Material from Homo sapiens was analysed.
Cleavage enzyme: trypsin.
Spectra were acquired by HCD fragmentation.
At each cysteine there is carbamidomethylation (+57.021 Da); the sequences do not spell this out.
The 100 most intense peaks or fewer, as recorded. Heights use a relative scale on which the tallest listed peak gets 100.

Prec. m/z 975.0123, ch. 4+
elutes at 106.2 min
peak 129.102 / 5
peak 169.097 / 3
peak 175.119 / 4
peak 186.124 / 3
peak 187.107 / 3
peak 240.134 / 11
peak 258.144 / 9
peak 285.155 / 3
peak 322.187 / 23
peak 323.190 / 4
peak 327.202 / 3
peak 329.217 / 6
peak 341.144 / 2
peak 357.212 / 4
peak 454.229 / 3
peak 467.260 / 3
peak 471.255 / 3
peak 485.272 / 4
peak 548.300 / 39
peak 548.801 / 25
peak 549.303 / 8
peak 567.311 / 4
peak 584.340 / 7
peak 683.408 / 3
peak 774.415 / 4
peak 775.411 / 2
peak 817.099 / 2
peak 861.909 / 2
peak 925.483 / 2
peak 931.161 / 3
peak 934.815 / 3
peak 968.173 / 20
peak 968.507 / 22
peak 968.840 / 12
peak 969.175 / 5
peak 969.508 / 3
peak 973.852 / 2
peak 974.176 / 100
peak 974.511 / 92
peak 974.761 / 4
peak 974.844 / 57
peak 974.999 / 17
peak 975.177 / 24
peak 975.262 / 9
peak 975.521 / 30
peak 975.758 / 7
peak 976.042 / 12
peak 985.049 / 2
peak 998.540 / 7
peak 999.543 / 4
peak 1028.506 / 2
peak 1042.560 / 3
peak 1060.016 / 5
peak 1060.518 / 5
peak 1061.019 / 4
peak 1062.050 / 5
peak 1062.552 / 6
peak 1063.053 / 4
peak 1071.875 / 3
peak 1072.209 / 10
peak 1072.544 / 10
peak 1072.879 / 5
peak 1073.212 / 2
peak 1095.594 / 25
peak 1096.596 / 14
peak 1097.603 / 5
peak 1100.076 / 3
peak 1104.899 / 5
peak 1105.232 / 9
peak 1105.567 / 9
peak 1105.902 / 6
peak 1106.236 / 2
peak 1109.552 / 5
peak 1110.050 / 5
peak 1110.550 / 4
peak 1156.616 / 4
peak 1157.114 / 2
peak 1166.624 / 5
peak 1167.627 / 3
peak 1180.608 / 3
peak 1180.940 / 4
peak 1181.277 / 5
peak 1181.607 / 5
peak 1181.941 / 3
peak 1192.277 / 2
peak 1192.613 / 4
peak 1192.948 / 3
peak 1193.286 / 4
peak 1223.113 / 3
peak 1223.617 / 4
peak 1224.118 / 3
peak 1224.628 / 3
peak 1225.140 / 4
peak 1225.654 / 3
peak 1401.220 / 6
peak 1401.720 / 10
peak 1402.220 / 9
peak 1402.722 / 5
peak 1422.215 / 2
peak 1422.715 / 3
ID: VSAVNIVGQGKPSFCTKPITCKDELAPPTLHLDFR isolated at M+1 [90%]
Explained intensity: 42%
Bond coverage: 13 of 34
Protein match: Titin (TTN, Q8WZ42)
Taxon: Homo sapiens
Neutral mass: 3896.020 Da (M+1 peak)
Fragment ions:
175.12 y1
322.19 y2
998.54 y8
1095.59 y9
548.30 y9^2
1166.62 y10
1062.05 y18^2
1422.22 y24^2
1071.88 y28^3
1104.90 y29^3
1180.61 y31^3
187.11 b2
258.14 b3
357.21 b4
471.26 b5
584.34 b6
683.41 b7
1401.22 b26^2
1192.28 b33^3
169.10 b2-H2O
240.13 b3-H2O
454.23 b5-NH3
567.31 b6-NH3
329.22 a4
974.76 prec^4
186.12 int. GK
285.16 int. AVN
327.20 int. VNI
323.19 y2 13C
548.80 y9^2 13C
549.30 y9^2 13C2
999.54 y8 13C
1062.55 y18^2 13C
1063.05 y18^2 13C2
1072.21 y28^3 13C
1072.54 y28^3 13C2
1072.88 y28^3 13C3
1096.60 y9 13C
1097.60 y9 13C2
1105.23 y29^3 13C
1105.57 y29^3 13C2
1105.90 y29^3 13C3
1167.63 y10 13C
1180.94 y31^3 13C
1181.28 y31^3 13C2
1181.61 y31^3 13C3
1192.61 b33^3 13C
1192.95 b33^3 13C2
1193.29 b33^3 13C3
1401.72 b26^2 13C
1402.22 b26^2 13C2
1402.72 b26^2 13C3
1422.72 y24^2 13C